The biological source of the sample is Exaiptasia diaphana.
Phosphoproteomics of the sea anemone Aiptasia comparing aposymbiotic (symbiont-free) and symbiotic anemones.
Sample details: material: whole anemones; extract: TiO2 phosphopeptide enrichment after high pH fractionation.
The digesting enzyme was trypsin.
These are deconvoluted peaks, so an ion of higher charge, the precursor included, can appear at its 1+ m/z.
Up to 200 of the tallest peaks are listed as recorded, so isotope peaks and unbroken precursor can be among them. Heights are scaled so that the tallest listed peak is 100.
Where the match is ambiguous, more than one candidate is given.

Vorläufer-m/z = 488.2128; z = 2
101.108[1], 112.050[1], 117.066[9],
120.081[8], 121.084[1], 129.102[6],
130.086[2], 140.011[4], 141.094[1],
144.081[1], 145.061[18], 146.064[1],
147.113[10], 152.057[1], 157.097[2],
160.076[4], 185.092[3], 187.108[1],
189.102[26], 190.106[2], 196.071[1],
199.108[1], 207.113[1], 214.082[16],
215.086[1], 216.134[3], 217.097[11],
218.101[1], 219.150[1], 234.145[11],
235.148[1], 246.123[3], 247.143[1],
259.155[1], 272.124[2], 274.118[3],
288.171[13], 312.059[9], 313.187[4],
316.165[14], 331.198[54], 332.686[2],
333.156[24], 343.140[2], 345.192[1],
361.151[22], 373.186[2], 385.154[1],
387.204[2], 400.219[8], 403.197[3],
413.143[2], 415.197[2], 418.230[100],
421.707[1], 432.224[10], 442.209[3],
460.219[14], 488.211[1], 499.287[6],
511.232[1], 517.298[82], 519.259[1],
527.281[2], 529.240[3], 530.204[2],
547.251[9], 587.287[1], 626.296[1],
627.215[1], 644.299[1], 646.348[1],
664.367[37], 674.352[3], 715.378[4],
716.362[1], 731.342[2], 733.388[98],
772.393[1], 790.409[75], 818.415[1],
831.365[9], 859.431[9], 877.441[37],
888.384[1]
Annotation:
ion	m/z
y4+	418.230
y7-H3PO4+	733.388
y5+	517.298
y8-H3PO4+	790.409
y3+	331.198
y6+	664.367
b4-H3PO4+	361.151
b2+	145.061
b3-H3PO4+	214.082
b5-H3PO4+	460.219
y2+	234.145
y1+	147.113
y7+	831.365
b6-H3PO4+	547.251
a2+	117.066
b3+	312.059
immonium F	120.081
y4-H2O+	400.219
y5-H2O+	499.287
y1-H2O+	129.102
y3-H2O+	313.187
internal-SP	185.092
y2-H2O+	216.134
internal-SPS	272.124
y1-NH3+	130.086
b8-H3PO4+	731.342
y6++	332.686
internal-SP-CO	157.097
internal-FV-CO	219.150
b3-H3PO4+ isotope	215.086
b2+ isotope	146.064
b7-H3PO4+	644.299
y5++	259.155
parent++	488.211
internal-FV	247.143
y2+ isotope	235.148
y8+	888.384
internal-VS	187.108
b6-H2O+	627.215
immonium F isotope	121.084
immonium K	101.108
Plausible peptides:
- SGS[+79.9663]FVSPSK [99%]
Mods: phosphorylation on S3
Elemental formula: C39H63N10O17P
Monoisotopic mass: 974.4110 Da
Bond coverage: 8 of 8
From protein: Lamin (A0A913XHC1)
Location: 23-31
Order not fixed by the main ion series: none